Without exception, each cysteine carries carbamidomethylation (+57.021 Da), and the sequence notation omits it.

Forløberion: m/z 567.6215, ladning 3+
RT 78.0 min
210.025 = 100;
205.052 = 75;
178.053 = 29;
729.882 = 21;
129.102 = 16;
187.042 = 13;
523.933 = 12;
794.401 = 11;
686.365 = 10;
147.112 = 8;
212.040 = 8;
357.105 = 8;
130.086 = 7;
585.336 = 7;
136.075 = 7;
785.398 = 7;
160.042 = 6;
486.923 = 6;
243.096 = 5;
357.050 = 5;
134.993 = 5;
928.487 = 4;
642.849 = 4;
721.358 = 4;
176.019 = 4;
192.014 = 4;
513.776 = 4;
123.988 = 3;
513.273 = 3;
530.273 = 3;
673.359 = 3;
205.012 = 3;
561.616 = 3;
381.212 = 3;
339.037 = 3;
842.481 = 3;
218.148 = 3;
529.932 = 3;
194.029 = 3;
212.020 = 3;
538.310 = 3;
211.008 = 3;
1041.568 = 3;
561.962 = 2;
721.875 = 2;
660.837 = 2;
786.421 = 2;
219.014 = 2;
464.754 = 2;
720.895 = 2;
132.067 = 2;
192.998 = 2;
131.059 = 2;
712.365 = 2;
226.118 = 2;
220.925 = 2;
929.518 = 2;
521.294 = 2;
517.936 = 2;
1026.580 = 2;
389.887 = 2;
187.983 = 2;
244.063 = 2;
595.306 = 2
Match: (ac)-AESSDKLYRVEYAK (99%)
PTMs: acetylation on the N-terminus | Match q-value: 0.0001 | Source protein: Poly [ADP-ribose] polymerase 1 (PARP1, P09874) | Protein's organism: Homo sapiens | Measured neutral mass: 1699.843 Da
Peak labels: 129.102 is y1-H2O; 130.086 is y1-NH3; 136.075 is imm. Y; 147.112 is y1; 218.148 is y2; 243.096 is b2; 381.212 is y3; 486.923 is y12^3; 561.616 is parent-H2O^3; 585.336 is y9^2; 642.849 is y10^2; 686.365 is y11^2; 729.882 is y12^2; 785.398 is y13-H2O^2; 794.401 is y13^2; 928.487 is y7; 1041.568 is y8

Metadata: The study covers Homo sapiens and Mus musculus. Protein digestion was performed with trypsin. The mass spectrometer was Q Exactive.